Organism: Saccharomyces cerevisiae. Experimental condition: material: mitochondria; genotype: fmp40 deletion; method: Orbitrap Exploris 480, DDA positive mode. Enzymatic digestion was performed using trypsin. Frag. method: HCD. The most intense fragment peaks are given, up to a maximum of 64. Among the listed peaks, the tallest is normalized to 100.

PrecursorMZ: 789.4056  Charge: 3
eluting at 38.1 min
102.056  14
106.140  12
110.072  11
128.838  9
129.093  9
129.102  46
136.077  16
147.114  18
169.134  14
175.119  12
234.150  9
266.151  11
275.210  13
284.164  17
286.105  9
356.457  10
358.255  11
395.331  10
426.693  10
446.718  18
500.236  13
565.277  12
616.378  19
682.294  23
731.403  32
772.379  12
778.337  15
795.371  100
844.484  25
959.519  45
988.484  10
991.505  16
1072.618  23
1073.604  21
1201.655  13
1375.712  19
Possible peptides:
1. KYM[Oxidation]DQLPVSSELDIDQNVKK: 0.99
Formula: C102H168N26O36S; Theoretical neutral mass: 2365.1835 Da; Error: +4.8 ppm; Bonds covered: 12 of 19; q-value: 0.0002
Fragment ions: {"b6": 795.371, "y1-H2O": 129.102, "y8": 959.519, "y6": 731.403, "y7": 844.484, "y9": 1072.618, "b5": 682.294, "y5": 616.378, "y12": 1375.712, "b7(2+)": 446.718, "y1": 147.114, "internal-PVS": 284.164, "imm(Y)": 136.077, "b8": 991.505, "b6-NH3": 778.337, "imm(E)": 102.056, "y10": 1201.655, "internal-PVSSE": 500.236, "y2": 275.210, "internal-PVS-H2O": 266.151}